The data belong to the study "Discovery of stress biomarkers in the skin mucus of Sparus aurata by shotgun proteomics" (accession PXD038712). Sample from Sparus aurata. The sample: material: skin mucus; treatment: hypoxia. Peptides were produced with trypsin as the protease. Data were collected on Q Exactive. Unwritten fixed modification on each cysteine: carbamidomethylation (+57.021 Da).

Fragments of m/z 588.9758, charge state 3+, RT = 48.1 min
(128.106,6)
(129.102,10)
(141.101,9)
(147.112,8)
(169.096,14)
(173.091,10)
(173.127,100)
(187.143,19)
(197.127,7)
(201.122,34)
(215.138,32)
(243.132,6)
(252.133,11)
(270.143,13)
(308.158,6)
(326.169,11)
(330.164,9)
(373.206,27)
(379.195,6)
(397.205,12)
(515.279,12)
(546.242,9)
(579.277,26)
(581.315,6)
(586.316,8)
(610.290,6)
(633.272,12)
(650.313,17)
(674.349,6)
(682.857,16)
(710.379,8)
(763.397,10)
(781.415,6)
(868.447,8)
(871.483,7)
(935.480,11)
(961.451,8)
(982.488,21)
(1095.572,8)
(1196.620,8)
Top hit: TVEAPATINSASLHPEK
How sure: 99%
Modified residues: none; Share of listed intensity explained: 70%; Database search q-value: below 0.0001; Protein: Serine-threonine kinase receptor-associated protein (STRAP, A0A671V5K3); Residues: 229-245; Taxon: Sparus aurata; Precursor neutral mass: 1763.906 Da
Peaks accounted for: y1-H2O = 129.102, int. AP-CO = 141.101, y1 = 147.112, int. AP = 169.096, int. AT = 173.091, a2 = 173.127, int. TI-CO = 187.143, int. TI-H2O = 197.127, b2 = 201.122, int. TI = 215.138, int. PAT-H2O = 252.133, int. PAT = 270.143, b3 = 330.164, y3 = 373.206, int. VEAP = 397.205, y13-NH3++ = 674.349, y13++ = 682.857, y6 = 710.379, y7 = 781.415, y8 = 868.447, y9 = 982.488, y10 = 1095.572, y11 = 1196.620